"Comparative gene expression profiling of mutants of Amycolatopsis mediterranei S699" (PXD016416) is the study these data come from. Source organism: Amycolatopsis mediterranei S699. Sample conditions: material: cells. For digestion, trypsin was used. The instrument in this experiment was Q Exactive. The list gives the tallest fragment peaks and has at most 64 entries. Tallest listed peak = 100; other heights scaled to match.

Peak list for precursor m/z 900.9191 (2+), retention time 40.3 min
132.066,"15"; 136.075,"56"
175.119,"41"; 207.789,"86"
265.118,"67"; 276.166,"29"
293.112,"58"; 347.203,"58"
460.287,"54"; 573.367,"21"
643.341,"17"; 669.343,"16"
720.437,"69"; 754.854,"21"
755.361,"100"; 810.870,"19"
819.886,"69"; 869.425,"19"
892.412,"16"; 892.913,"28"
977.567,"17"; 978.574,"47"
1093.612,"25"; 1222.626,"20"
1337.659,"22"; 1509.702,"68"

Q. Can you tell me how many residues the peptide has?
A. 15 residues.

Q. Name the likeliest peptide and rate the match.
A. {"YEGDDEDEKFLLATR": 0.99}

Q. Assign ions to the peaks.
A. 136.075 [imm Y], 175.119 [y1], 265.118 [a2], 276.166 [y2], 293.112 [b2], 347.203 [y3], 460.287 [y4], 573.367 [y5], 720.437 [y6], 754.854 [y13^2], 810.870 [y14-NH3^2], 892.412 [p-NH3^2], 892.913 [p-NH3^2 M+1], 977.567 [y8]

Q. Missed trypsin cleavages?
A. 1; cleavage was missed after K9.

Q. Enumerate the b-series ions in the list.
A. b2.

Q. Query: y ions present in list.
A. y1, y2, y3, y4, y5, y6, y8 and y13.

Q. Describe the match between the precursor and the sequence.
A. The computed m/z is 900.9180; the error is therefore +1.3 ppm.